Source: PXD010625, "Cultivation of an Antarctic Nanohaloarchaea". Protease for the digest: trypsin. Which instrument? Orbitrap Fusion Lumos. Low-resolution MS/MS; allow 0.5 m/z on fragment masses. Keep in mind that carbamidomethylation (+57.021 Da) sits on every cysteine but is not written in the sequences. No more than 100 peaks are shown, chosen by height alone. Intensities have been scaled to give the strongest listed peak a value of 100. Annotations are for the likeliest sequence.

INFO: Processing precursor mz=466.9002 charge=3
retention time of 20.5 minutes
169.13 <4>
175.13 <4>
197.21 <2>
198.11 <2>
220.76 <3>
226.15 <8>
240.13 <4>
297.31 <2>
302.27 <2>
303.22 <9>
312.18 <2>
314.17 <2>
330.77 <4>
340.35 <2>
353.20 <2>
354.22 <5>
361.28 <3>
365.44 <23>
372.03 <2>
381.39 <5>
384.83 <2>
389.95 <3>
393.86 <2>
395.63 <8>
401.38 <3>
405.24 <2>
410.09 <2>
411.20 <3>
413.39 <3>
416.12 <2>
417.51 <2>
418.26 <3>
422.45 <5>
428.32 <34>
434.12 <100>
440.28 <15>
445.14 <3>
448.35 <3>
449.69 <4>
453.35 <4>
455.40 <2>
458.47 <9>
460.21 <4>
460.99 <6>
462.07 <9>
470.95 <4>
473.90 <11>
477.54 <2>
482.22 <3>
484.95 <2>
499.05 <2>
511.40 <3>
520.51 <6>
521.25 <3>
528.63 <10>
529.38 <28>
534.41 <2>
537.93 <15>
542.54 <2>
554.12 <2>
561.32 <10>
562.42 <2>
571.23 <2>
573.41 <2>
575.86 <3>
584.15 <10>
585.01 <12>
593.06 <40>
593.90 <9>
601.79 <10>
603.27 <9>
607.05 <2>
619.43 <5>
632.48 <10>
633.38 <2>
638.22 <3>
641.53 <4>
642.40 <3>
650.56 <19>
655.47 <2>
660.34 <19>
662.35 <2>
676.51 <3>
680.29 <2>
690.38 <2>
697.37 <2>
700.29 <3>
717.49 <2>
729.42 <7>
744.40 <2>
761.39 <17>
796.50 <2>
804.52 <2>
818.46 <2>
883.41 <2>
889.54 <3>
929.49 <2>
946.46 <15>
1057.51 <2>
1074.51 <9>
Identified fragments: a2 at 169.13, y1 at 175.13, b2 at 197.21, y2 at 303.22, y6^2 at 381.39, y11^3 at 434.12, y3 at 440.28, b4 at 453.35, y8^2 at 473.90, y9^2 at 537.93, y10-18^2 at 593.06, y10^2 at 601.79, y4 at 603.27, y11^2 at 650.56, y5 at 660.34, y6 at 761.39, b8 at 796.50, y7 at 889.54, y8 at 946.46, y9 at 1074.51
Rank 1: VPQQGQTGYHQR
Certainty: near certain
Elemental formula: C59H91N21O19 | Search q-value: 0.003 | Precursor neutral mass: 1397.679 Da | Specificity: one end was not made by the enzyme